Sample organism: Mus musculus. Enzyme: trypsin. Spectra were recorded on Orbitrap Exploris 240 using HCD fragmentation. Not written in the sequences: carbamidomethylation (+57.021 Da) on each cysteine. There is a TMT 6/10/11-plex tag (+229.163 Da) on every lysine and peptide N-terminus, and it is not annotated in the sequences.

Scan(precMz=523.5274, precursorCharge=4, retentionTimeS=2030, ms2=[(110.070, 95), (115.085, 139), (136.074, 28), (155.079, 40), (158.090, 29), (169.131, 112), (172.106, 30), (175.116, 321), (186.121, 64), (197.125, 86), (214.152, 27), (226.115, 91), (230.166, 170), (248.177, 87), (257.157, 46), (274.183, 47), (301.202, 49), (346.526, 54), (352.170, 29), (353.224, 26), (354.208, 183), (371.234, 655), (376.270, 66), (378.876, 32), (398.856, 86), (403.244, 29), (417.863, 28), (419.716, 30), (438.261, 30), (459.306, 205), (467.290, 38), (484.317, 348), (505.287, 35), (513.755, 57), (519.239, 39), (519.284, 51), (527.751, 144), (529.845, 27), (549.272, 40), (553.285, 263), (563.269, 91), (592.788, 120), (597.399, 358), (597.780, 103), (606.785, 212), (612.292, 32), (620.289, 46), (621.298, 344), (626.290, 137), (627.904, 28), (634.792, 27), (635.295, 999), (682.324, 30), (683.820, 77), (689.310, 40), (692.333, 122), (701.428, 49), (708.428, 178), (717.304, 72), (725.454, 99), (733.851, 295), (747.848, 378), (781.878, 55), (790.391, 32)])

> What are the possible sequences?
1) AHDERSEASGPQLLPVR (very strong, 99%)

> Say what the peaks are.
y1 = 175.116, y2 = 274.183, y3 = 371.234, y3^2 = 186.121, y4 = 484.317, y5 = 597.399, y6 = 725.454, b1 = 301.202, b2 = 438.261, b3 = 553.285, b4 = 682.324, b5^2 = 419.716, b7^2 = 527.751, b7^3 = 352.170, b8^2 = 563.269, b9^2 = 606.785, b10^2 = 635.295, b11^2 = 683.820, b12^2 = 747.848, y1-NH3 = 158.090, y2-NH3 = 257.157, y3-H2O = 353.224, y3-NH3 = 354.208, y4-NH3 = 467.290, y6-NH3 = 708.428, y7-NH3^2 = 403.244, b7-NH3^2 = 519.239, b9-H2O^2 = 597.780, b10-H2O^2 = 626.290, int GP = 155.079, int PV-CO = 169.131, int PV = 197.125, int PQ = 226.115, imm(H) = 110.070, whole tag = 230.166

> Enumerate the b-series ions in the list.
b1, b2, b3, b4, b5, b7, b8, b9, b10, b11 and b12.